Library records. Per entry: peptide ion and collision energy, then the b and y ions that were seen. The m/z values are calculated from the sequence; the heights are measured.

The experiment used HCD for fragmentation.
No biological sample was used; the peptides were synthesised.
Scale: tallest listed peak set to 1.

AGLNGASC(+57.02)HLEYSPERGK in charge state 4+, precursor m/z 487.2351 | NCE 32
129.066:0.180 b2|147.113:0.030 y1|180.621:0.020 y3^2|204.134:0.020 y2|242.150:0.110 b3|293.669:0.400 y5^2|337.185:0.150 y6^2|356.193:0.030 b4|360.235:0.070 y3|405.875:0.020 y10^3
418.717:0.080 y7^2|459.219:0.030 y11^3|483.238:0.050 y8^2|488.230:0.140 y12^3|489.278:0.090 y4|511.909:0.070 y13^3|530.916:0.130 y14^3|539.780:0.070 y9^2|568.930:0.040 y15^3|581.602:0.010 b16^3
586.331:1.000 y5|608.309:0.270 y10^2|673.363:0.400 y6|688.325:0.170 y11^2|731.841:0.680 y12^2|767.359:0.200 y13^2|795.870:0.470 y14^2|836.426:0.330 y7|852.892:0.290 y15^2|965.469:0.210 y8
1078.553:0.120 y9|1215.612:0.030 y10

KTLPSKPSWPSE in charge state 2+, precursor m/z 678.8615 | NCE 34
148.060:0.040 y1|230.150:0.120 b2|235.092:0.250 y2|332.145:1.000 y3|343.234:0.170 b3|507.748:0.050 y9^2|518.225:0.120 y4|527.319:0.010 b5|564.290:0.010 y10^2|655.414:0.070 b6
702.309:0.260 y6|830.404:0.060 y7|839.499:0.020 b8|917.436:0.040 y8|1014.489:0.310 y9|1025.578:0.150 b9|1127.573:0.070 y10|1228.621:0.030 y11

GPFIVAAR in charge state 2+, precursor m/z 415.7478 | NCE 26
155.081:0.350 b2|175.119:0.060 y1|246.156:0.040 y2|302.150:0.360 b3|317.193:0.220 y3|387.237:0.230 y7^2|415.234:0.050 b4|416.262:1.000 y4|529.346:0.590 y5|676.414:0.490 y6

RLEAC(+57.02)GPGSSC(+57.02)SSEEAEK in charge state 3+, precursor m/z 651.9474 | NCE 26
147.113:0.090 y1|270.192:0.030 b2|276.155:0.060 y2|315.655:0.030 b5^2|344.166:0.080 b6^2|347.193:0.100 y3|390.175:0.020 y7^2|392.692:0.120 b7^2|399.235:0.120 b3|421.203:0.230 b8^2
464.719:0.280 b9^2|470.190:0.230 y8^2|470.272:0.160 b4|476.235:0.080 y4|508.235:0.040 b10^2|513.706:0.150 y9^2|557.222:0.070 y10^2|588.250:0.060 b11^2|605.278:0.100 y5|630.303:0.410 b5
631.766:0.030 b12^2|634.259:0.590 y12^2|662.770:0.210 y13^2|687.324:1.000 b6|692.310:0.300 y6|742.785:0.050 y14^2|778.304:0.020 y15^2|779.342:0.720 y7|804.325:0.050 b15^2|839.843:0.030 b16^2
841.398:0.420 b8|904.365:0.020 b17^2|928.431:0.240 b9|939.372:0.550 y8|1015.463:0.140 b10|1026.404:0.460 y9|1113.436:0.150 y10|1170.458:0.120 y11|1267.511:0.040 y12|1324.532:0.030 y13